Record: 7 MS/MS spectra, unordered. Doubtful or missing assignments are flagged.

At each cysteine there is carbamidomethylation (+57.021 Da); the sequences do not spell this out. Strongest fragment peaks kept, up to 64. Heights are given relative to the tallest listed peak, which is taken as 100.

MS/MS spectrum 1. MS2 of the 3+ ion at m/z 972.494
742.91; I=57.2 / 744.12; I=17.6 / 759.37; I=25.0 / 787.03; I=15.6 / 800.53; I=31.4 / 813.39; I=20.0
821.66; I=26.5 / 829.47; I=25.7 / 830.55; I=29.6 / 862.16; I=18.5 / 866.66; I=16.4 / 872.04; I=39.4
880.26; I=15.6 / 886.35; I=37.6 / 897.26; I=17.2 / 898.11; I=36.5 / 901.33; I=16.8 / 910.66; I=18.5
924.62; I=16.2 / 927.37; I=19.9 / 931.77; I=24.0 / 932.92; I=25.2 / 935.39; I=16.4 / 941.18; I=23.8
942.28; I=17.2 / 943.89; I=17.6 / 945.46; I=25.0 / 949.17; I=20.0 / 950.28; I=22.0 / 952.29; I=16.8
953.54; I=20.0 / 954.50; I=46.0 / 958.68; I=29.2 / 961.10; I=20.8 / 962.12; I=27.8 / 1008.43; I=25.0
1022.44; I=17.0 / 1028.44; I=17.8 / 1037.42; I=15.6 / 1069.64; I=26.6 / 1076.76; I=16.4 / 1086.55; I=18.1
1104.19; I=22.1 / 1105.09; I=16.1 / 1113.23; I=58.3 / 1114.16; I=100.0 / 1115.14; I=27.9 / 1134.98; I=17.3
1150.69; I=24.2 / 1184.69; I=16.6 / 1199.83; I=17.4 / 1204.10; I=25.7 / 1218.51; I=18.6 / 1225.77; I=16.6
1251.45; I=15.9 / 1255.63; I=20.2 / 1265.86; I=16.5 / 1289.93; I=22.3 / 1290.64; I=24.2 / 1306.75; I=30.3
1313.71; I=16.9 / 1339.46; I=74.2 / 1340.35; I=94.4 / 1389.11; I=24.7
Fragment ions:
- 1150.69: y11
- 1313.71: y12
- 1289.93: y24++
- 1339.46: y25++
- 1184.69: b11
- 800.53: b22+++
- 1069.64: b10 or b20-H2O++
Potential peptides: {"HVVESGVTFLDTSDIYGPHTNEVLVGK at M+2": 0.55}

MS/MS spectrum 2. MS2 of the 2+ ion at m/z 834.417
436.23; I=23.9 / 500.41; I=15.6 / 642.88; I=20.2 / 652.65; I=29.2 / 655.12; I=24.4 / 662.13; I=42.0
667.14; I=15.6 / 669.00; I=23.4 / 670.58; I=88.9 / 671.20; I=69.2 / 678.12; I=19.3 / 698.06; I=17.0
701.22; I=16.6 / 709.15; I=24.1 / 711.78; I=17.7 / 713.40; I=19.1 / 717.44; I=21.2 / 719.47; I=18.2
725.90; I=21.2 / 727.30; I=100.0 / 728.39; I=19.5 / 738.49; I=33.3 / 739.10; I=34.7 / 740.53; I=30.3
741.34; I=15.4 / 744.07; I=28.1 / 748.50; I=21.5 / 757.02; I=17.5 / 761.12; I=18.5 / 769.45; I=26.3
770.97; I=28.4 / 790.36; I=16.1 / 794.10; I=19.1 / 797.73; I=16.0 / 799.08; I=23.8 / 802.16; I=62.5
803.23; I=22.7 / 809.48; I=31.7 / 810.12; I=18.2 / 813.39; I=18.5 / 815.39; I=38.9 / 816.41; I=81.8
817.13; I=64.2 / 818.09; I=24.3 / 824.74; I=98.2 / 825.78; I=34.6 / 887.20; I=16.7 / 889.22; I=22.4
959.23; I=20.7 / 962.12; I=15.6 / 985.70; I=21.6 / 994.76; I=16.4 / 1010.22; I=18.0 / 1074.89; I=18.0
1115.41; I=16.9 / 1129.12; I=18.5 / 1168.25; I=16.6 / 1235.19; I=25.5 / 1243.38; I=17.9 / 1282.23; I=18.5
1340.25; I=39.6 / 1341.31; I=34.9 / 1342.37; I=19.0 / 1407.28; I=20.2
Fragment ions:
- 1243.38: y12
- 1340.25: y13
- 670.58: y13++
- 1407.28: b14
- 709.15: y7-H2O
- 727.30: y7 or y14++
- 824.74: prec-H2O++
- 1341.31: y13 isotope
Potential peptides: {"VNLPNGDMVGHTGDIK at M+1": 0.95}

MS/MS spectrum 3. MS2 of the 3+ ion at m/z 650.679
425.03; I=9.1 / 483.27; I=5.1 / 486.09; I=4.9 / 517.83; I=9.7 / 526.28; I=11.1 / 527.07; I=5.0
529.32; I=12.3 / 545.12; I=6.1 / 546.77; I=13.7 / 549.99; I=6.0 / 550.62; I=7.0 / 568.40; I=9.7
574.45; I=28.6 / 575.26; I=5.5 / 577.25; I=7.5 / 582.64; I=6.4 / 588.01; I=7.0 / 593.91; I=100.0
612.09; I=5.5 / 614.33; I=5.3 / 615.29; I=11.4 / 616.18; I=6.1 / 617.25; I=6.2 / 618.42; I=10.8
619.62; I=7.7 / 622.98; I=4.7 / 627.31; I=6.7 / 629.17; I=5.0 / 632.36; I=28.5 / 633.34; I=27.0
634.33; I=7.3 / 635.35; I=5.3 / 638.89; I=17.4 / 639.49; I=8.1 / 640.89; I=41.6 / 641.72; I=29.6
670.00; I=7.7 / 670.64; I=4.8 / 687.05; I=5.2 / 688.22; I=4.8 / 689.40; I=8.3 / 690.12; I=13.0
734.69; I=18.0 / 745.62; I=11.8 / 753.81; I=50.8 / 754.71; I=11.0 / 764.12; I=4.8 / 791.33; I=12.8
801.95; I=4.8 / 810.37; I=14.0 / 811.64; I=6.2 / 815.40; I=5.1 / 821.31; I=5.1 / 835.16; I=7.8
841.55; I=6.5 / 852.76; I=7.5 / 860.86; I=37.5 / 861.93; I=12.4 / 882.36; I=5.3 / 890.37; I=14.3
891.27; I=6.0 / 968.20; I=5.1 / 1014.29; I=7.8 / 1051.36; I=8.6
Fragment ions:
- 529.32: y5
- 546.77: y11++
- 690.12: y14++
- 753.81: y15++
- 810.37: y16++
- 860.86: y17++
- 639.49: y6-H2O
Potential peptides: {"DITIQNTAGPSGHQAVALR at M+1": 0.99}

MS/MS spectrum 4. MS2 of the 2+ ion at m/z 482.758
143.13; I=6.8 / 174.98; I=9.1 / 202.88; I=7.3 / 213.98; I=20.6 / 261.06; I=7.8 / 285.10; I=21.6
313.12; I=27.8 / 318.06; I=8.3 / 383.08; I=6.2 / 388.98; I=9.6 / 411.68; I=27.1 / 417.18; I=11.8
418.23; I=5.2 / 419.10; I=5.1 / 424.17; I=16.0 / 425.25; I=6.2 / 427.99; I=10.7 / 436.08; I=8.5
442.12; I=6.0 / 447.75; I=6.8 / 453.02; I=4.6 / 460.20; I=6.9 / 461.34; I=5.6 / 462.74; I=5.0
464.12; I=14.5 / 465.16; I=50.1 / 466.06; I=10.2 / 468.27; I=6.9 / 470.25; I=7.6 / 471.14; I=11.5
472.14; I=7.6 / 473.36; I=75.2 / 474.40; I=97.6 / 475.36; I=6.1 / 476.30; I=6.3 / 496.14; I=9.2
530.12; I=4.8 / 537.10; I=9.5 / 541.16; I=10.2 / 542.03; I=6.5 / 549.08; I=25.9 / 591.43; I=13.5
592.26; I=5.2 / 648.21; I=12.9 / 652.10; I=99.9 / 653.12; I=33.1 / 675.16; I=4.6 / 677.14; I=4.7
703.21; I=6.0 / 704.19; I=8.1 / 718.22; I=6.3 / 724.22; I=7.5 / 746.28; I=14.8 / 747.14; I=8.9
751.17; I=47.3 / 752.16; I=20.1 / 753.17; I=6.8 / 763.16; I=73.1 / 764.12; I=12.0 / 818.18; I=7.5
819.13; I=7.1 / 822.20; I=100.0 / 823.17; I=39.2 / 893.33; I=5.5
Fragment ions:
- 261.06: y2
- 424.17: y3
- 537.10: y4
- 652.10: y5
- 751.17: y6
- 822.20: y7
- 411.68: y7++
- 893.33: y8
- 213.98: b3
- 313.12: b4
- 427.99: b5
- 541.16: b6
- 704.19: b7
- 818.18: b8
- 473.36: prec-H2O++
- 474.40: prec-NH3++
- 425.25: y3 isotope
- 653.12: y5 isotope
- 752.16: y6 isotope
- 823.17: y7 isotope
Potential peptides: {"AAAVDIYNK": 0.99}

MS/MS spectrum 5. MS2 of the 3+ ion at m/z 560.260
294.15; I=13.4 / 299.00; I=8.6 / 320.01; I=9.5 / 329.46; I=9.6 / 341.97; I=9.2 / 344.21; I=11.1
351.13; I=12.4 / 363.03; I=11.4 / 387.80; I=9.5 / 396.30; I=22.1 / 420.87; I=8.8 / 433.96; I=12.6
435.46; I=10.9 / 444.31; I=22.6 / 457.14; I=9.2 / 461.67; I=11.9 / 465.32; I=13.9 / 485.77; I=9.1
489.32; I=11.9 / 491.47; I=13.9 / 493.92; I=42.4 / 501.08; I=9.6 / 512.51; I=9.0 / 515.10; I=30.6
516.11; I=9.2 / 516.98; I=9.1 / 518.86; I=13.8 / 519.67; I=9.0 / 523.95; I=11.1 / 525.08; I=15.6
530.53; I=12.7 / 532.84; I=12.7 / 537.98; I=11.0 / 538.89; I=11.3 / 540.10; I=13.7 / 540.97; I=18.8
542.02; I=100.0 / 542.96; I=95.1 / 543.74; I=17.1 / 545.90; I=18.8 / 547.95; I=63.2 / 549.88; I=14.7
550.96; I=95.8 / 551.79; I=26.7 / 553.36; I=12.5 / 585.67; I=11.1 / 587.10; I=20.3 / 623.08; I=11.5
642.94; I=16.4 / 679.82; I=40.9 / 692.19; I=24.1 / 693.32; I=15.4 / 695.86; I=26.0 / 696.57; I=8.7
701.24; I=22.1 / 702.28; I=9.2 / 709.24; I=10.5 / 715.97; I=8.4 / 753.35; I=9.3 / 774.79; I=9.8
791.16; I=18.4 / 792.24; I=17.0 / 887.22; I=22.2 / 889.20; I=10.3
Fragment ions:
- 587.10: y4
- 701.24: y5
- 887.22: y6
- 493.92: y7++
- 679.82: y11++
- 753.35: y12++
- 320.01: b3
- 692.19: b7
- 791.16: b8
- 396.30: b8++
- 489.32: b9++
- 702.28: y5 isotope
Potential peptides: {"DGFSDAVVWNPWER at M+1": 0.99}

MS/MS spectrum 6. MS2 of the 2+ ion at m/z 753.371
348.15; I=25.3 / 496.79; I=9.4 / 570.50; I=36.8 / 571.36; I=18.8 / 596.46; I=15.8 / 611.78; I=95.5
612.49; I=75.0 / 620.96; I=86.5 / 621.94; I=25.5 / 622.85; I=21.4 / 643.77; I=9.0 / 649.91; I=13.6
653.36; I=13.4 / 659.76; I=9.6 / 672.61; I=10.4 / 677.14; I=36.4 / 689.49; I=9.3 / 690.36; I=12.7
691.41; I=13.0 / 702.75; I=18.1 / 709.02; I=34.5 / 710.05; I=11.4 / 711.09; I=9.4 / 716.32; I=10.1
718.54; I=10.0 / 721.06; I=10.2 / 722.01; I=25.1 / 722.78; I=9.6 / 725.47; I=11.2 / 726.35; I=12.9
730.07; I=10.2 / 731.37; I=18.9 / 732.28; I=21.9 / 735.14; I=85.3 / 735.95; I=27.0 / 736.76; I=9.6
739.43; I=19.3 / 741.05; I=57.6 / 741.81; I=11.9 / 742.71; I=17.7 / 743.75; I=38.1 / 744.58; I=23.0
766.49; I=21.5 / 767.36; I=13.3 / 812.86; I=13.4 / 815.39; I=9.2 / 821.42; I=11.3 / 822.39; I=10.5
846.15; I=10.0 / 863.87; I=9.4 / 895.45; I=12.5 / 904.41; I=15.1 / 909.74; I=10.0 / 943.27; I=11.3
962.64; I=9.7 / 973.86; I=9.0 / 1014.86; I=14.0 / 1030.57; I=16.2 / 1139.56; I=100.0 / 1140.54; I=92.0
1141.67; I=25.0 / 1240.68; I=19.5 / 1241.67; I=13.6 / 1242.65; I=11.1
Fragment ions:
- 596.46: y6
- 766.49: y8
- 895.45: y9
- 1139.56: y11
- 570.50: y11++
- 1240.68: y12
- 620.96: y12++
- 739.43: b6
- 691.41: y7-H2O
- 348.15: b3-H2O
- 743.75: prec-H2O++
- 767.36: y8 isotope
- 1241.67: y12 isotope
Potential peptides: {"YTTPFEGLASYGAK at M+1": 0.80}

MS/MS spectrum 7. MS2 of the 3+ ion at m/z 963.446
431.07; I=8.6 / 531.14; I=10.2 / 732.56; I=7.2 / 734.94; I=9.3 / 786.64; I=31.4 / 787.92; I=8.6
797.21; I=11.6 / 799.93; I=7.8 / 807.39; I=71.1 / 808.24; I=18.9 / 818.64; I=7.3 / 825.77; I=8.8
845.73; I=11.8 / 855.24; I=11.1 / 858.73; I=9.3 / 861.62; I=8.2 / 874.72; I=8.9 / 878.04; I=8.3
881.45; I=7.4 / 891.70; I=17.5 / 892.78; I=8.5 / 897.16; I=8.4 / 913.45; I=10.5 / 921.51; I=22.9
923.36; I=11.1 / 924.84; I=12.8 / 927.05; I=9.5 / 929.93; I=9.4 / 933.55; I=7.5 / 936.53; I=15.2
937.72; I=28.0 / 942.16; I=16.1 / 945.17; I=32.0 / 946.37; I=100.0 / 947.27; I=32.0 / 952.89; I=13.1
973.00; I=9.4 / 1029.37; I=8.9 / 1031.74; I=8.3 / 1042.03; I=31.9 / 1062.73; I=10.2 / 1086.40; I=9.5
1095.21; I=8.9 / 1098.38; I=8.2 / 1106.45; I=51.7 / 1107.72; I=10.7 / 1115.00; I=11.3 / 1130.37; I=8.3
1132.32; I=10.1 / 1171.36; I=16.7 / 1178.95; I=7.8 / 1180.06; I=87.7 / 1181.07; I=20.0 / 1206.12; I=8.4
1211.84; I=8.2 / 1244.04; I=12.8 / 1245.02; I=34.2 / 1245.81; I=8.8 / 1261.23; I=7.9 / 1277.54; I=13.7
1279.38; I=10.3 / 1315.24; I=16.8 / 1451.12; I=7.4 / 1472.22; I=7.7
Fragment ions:
- 1106.45: y20++
- 1180.06: y21++
- 1244.04: y22++
- 1086.40: b19++
- 933.55: y9-NH3
- 1277.54: b11 or y12
Potential peptides: {"VDDAEFEENEVYAVDIVM[Oxidation]STGEGKPK at M+1": 0.60}

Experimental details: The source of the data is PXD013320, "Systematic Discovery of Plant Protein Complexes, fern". Derived from Ceratopteris richardii. Native protein complexes of fern (Ceratopteris richardii) frond extract were separated by size exclusion chromatography to profile co-fractionating proteins. Runs are consecutive fractions of a single separation, with no treatment comparison. The digestion used trypsin. Instrument: Orbitrap Fusion. The fragment scans are low resolution (about ±0.5 m/z).